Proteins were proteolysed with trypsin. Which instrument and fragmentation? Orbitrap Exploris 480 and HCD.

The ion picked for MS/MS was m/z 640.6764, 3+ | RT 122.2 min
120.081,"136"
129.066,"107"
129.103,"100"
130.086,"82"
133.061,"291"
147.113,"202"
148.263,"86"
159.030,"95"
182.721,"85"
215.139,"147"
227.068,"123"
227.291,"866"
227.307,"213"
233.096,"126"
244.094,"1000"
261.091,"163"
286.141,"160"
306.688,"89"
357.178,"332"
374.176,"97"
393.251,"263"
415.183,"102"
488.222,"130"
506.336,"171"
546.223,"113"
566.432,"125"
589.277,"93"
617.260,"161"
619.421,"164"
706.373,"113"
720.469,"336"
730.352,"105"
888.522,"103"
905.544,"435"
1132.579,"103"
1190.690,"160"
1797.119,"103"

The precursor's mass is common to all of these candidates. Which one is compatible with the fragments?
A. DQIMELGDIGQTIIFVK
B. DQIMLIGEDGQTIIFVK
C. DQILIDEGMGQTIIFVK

Candidate A: DQIMELGDIGQTIIFVK.

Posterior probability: 0.99
Ions assigned: 120.08 is Imm-F, 129.10 is y1-H2O, 130.09 is y1-NH3, 147.11 is y1, 215.14 is TI internal, 227.07 is b2-NH3, 233.10 is ME-CO internal, 244.09 is b2, 261.09 is ME internal, 286.14 is LGD internal, 357.18 is b3, 374.18 is IME internal, 393.25 is y3, 415.18 is ELGD internal, 488.22 is b4, 506.34 is y4, 617.26 is b5, 619.42 is y5, 720.47 is y6, 730.35 is b6, 888.52 is y8-NH3, 905.54 is y8, 1190.69 is y11